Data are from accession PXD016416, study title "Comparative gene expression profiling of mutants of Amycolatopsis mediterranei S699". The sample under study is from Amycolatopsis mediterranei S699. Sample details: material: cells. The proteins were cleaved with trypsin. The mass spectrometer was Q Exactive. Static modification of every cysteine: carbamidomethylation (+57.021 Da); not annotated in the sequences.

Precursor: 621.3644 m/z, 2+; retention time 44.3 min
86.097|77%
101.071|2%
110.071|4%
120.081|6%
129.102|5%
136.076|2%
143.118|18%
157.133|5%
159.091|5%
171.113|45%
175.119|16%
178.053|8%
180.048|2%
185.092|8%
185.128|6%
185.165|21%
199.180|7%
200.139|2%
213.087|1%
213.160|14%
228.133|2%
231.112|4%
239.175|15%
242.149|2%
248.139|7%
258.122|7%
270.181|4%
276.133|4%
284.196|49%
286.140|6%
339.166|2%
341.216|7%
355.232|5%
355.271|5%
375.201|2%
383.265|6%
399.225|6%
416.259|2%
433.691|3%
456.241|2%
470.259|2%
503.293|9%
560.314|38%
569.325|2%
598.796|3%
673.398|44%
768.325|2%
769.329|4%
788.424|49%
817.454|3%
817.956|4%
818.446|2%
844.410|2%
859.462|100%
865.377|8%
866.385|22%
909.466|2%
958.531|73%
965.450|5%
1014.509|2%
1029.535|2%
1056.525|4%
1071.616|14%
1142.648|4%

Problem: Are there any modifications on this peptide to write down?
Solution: None.

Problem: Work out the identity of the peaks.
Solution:
ion	m/z
y1	175.12
y3	416.26
y4	503.29
y5	560.31
y6	673.40
y7	788.42
y8	859.46
y9	958.53
y10	1071.62
y11	1142.65
b2	171.11
b3	284.20
b4	383.27
b6	569.33
a2	143.12
a4	355.27
int. AI-CO	157.13
int. AI	185.13
int. IV-CO	185.17
int. IV	213.16
int. LQ	242.15
int. VAD	286.14
int. AIVA	355.23
int. IVAD	399.23
Imm-L/I	86.10
Imm-Q	101.07

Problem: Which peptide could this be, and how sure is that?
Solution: VAIVADLGSLQR
Est. probability: 0.99

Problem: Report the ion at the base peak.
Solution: The ion y8 accounts for m/z 859.462: the last 8 residues (ADLGSLQR), charge 1+.

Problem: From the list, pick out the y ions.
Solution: y1, y3, y4, y5, y6, y7, y8, y9, y10 and y11.

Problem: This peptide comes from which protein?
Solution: Enoyl-CoA hydratase (RAM_25440, A0A9R0NZK1), residues 143 to 154.